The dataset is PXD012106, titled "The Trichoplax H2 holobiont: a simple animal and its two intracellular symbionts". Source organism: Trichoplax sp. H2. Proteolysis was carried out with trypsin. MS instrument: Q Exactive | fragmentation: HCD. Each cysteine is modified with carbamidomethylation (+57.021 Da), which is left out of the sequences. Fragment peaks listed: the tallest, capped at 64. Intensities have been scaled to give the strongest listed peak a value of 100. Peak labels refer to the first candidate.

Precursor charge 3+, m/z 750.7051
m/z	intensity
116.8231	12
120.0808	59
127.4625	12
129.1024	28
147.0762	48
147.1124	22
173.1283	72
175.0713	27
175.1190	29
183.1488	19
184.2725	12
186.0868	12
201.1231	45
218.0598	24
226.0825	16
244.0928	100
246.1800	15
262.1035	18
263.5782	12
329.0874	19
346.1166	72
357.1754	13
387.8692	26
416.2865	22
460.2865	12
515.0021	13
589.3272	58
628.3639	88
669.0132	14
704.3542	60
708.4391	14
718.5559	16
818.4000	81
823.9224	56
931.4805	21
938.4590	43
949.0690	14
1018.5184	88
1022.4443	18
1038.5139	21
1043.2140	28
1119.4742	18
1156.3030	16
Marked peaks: 175.12 [y1 +R]; 460.29 [y4 +LTA]; 589.33 [y5 +E]; 704.35 [y6 +D]; 818.40 [y7 +N]; 931.48 [y8 +I]; 1018.52 [y9 +S]; 823.92 [y14 2+]; 938.46 [y16 2+ +ND]; 175.07 [b2 +SS]; 262.10 [b3 +S]; 1022.44 [b9]; 244.09 [b3-H2O]; 357.18 [b4-H2O]; 147.08 [a2]; 173.13 [int. SI-CO]; 201.12 [int. SI]; 120.08 [immonium F]
Call: SSSINDFRDPISINDELTAR
Conf.: confident
Molecular formula: C94H152N28O36
Precursor error: +0.5 ppm
Backbone bonds with an ion: 12 of 19
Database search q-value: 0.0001
Source protein: Uncharacterized protein (TRIADDRAFT_61913, B3SCB6)
Position in protein: 247-266
Residues whose order the peaks leave open: N5-D6, F7-D9, P10-I11, L17-A19